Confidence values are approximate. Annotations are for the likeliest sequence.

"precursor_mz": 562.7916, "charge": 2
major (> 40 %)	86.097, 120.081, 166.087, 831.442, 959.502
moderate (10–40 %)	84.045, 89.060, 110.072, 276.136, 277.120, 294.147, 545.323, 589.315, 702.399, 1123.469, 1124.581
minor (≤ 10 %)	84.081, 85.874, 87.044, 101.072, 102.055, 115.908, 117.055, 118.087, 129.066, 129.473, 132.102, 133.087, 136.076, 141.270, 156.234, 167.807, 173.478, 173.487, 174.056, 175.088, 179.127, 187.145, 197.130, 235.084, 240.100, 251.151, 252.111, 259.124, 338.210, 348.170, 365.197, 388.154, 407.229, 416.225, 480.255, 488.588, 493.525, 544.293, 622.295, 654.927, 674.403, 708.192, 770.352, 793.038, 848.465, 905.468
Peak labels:
  166.087 y1
  294.147 y2
  338.210 b3
  589.315 b5
  702.399 b6
  831.442 b7
  416.225 b7 2+
  959.502 b8
  480.255 b8 2+
  276.136 y2-H2O
  277.120 y2-NH3
  770.352 y6-NH3
  84.045 a1
  197.130 a2
  674.403 a6
  1124.581 parent
  251.151 internal HI
  252.111 internal NH
  365.197 internal INH
  86.097 imm(L/I)
  101.072 imm(Q)
  102.055 imm(E)
  110.072 imm(H)
  120.081 imm(F)
Likeliest peptide: (-17.03)-QLINHIEQF
Assignment confidence: confident
Mods: cyclisation to pyroglutamate on the N-terminus
Theoretical neutral mass: 1123.5662 Da
Precursor error: +2.2 ppm
Protein match: X-ray repair cross-complementing protein 5 (XRCC5, P13010)
Protein positions: 615-623
Residues the ladder does not order: Q1-I3, N4-H5

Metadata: The biological source of the sample is Homo sapiens. Conditions of this sample: run type: fraction series; strain: SK-N-MC expressing HLA-A*02:01; material: cells; health: Ewing sarcoma; treatment: untreated; extract: HLA class I peptides (bb7.2 immunoprecipitation); fraction: 2. A protease was not used on the sample before the peptides were measured. Note that the instrument was Orbitrap Fusion.